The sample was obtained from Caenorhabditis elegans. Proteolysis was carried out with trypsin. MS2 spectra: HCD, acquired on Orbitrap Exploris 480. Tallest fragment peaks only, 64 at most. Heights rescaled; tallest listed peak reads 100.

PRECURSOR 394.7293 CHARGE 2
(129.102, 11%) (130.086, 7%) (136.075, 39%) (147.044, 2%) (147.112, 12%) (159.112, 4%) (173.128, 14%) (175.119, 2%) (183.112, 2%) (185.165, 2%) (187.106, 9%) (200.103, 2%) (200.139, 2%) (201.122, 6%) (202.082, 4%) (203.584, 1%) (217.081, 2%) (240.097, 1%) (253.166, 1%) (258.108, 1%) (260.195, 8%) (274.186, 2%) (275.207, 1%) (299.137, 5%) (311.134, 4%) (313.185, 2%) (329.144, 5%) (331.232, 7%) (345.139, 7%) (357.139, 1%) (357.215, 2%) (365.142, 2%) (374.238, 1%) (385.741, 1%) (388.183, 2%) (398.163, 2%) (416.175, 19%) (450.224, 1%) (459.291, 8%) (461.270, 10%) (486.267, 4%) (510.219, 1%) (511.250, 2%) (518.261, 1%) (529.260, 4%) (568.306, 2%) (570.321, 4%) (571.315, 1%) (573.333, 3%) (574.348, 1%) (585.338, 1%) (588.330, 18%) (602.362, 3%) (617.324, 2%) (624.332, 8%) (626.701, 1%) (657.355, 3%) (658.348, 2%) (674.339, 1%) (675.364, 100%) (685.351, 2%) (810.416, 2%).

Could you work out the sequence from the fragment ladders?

The precursor ion at m/z 394.7293 carries charge 2+, so its neutral mass is 787.444 Da.

y ladder, starting at 19.018 for water plus a proton, read from the C-terminus:
y1 147.112: +128.094 = K
y2 260.195: +113.083 = L/I
y3 331.232: +71.037 = A
y4 459.291: +128.059 = Q
y5 588.330: +129.039 = E
y6 675.364: +87.034 = S
The last y ion falls 113.09 short of MH+, which corresponds to L/I

The b series is read from the N-terminus and starts from a proton (1.007):
b2 201.122: +200.115 = tentatively L/I + S, or T + V, order unknown
b ion 529.260: +328.138 = a stretch that the mass alone does not identify
Delta (MH+ - H2O - last b): 241.18 = tentatively K + L/I, order unknown

Record: peptide ISEQAIK, matched; mass 787.444 Da, calculated. Caveat: nothing in these steps tells L from I.

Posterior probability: 0.99
Fragment assignments: {"y6": 675.364, "SEQA internal": 416.175, "y5": 588.330, "a2": 173.128, "y1": 147.112, "y1-H2O": 129.102, "y4": 459.291, "y2": 260.195, "b6-H2O": 624.332, "y1-NH3": 130.086, "SEQ internal": 345.139, "y3": 331.232, "b2": 201.122, "EQA internal": 329.144, "b5": 529.260, "EQA-H2O internal": 311.134, "y5-H2O": 570.321, "y6-H2O": 657.355, "b5-H2O": 511.250, "QAI internal": 313.185, "QA internal": 200.103, "SE internal": 217.081, "b2-H2O": 183.112, "EQ-H2O internal": 240.097, "EQ internal": 258.108}